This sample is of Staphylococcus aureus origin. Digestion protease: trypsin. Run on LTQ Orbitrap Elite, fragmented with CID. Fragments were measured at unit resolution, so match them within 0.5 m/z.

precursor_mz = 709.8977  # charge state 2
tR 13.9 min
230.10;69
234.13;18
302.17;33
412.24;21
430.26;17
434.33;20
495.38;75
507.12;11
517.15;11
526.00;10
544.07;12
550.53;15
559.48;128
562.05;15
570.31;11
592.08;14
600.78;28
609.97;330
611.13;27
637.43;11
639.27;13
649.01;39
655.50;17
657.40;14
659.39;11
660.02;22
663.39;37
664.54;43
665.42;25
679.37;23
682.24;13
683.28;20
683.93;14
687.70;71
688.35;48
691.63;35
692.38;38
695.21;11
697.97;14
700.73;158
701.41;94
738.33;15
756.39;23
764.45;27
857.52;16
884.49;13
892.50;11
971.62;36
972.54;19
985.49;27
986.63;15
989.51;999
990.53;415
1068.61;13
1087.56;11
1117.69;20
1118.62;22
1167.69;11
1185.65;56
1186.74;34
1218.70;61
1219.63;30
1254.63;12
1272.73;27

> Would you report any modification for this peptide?
No modifications to list.

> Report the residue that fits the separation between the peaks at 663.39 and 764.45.
The spacing of 101.06 matches threonine (T), whose residue mass is 101.05.

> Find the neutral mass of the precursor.
1417.781 Da, found by subtracting 1.00728 from the m/z and multiplying the difference by 2.

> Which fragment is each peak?
234.13 y2 +SK; 434.33 y4 +TV; 663.39 y6 +TQ; 764.45 y7 +T; 989.51 y9 +PQ; 495.38 y9 2+; 559.48 y10 2+ +K; 1218.70 y11 +T; 609.97 y11 2+; 302.17 b3 +TVT; 756.39 b7; 857.52 b8 +T; 985.49 b9 +Q; 1185.65 b11 +TV; 1272.73 b12 +S; 971.62 y9-H2O; 412.24 b4-H2O; 700.73 precursor-H2O 2+; 986.63 b9 isotope; 990.53 y9 isotope; 1186.74 b11 isotope; 1219.63 y11 isotope

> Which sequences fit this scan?
TVTKPQTTQTVSK
Certainty: 99%

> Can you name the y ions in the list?
y2, y4, y6, y7, y9, y10 and y11.

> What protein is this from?
Bifunctional autolysin (atl, P0C5Z8), residues 777 to 789 (shared; other genes: 10).

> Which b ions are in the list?
b3, b7, b8, b9, b11 and b12.